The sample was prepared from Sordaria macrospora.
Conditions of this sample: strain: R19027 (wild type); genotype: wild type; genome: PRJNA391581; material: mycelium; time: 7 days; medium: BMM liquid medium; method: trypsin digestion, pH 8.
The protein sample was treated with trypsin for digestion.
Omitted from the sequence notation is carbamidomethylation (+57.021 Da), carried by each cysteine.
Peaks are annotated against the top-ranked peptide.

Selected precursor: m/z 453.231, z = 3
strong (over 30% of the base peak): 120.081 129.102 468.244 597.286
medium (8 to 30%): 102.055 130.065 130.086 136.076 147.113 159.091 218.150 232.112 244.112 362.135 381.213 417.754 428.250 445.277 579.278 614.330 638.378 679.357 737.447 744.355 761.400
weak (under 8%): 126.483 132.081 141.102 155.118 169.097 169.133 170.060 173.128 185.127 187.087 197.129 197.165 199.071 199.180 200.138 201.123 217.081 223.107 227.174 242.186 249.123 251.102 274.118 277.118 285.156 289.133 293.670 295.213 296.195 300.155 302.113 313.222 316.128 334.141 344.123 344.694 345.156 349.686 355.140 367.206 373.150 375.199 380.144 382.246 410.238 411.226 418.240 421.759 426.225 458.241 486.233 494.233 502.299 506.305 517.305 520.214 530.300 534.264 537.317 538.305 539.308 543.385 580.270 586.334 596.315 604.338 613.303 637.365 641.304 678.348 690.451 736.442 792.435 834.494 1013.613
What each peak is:
102.055: imm. E
120.081: imm. F
129.102: y1-18
130.086: y1-17
136.076: imm. Y
147.113: y1
159.091: imm. W
185.127: int LA
199.071: int ES-18
200.138: y2-18
201.123: y2-17
217.081: int ES
218.150: y2
223.107: int SY-28
242.186: b2
249.123: int FE-28
251.102: int SY
274.118: int DW-28
277.118: int FE
295.213: b3-18
296.195: b3-17
300.155: int LAD
302.113: int DW
313.222: b3
362.135: int ESY-18
373.150: int ADW
380.144: int ESY
381.213: y3
410.238: b4-18
411.226: b4-17
428.250: b4
468.244: y4
486.233: int LADW
579.278: y5-18
586.334: a5
596.315: b5-18
597.286: y5
614.330: b5
744.355: y6
761.400: b6
Interpretation: KLADWFESYAK
Confidence in the match: firm
Mods: none
Molecular formula: C65H92N14O18
Calculated monoisotopic mass: 1356.6714 Da
Share of listed intensity explained: 66%
Backbone bonds with an ion: 9 of 10
Protein's organism: Sordaria macrospora
Precursor neutral mass: 1356.671 Da